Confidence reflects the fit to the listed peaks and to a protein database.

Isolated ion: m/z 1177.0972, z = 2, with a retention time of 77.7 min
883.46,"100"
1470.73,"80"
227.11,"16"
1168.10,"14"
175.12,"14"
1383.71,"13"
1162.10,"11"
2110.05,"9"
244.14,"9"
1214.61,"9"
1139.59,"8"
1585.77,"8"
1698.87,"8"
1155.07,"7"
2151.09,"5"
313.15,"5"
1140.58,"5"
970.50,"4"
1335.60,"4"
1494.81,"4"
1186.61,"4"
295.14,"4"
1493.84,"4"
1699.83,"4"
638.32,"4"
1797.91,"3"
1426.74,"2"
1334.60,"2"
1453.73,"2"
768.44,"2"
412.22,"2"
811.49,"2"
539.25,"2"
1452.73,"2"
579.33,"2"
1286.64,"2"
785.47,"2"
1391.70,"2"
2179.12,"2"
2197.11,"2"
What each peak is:
m/z 883.46: b8
m/z 1470.73: y14
m/z 227.11: b2-NH3
m/z 1168.10: precursor-H2O++
m/z 175.12: y1
m/z 1383.71: y13
m/z 2110.05: y20
m/z 244.14: b2
m/z 1214.61: b11
m/z 1139.59: y11
m/z 1585.77: y15
m/z 1698.87: y16
m/z 2151.09: a21
m/z 313.15: PSQ internal
m/z 970.50: b9
m/z 295.14: PSQ-H2O internal
m/z 638.32: b6-NH3
m/z 1797.91: y17
m/z 1453.73: y14-NH3
m/z 768.44: b7
m/z 412.22: PSQV internal
m/z 539.25: b5-NH3
m/z 1452.73: b14-NH3
m/z 579.33: y5
m/z 1286.64: y12
m/z 2179.12: b21
Possible peptides: {"SRPSQVLDSPFPTGSAFGFSLR": "highly likely"}
Modifications: none
Formula: C106H161N29O32
Share of listed intensity explained: 86%
From protein: Integrin alpha-IIb (ITGA2B, P08514)
Position in protein: 432-453
Protein's organism: Homo sapiens
Measured neutral mass: 2352.180 Da
Order not fixed by the main ion series: S1-R2, P3-Q5, P12-F17, G18-L21

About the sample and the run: Species sampled: Homo sapiens. Sample conditions: clinical group: rheumatoid arthritis; material: CD56+ NK cells; method: LC-MS/MS Q Exactive. Peptides were produced with trypsin as the protease. For these spectra the fragmentation method was HCD.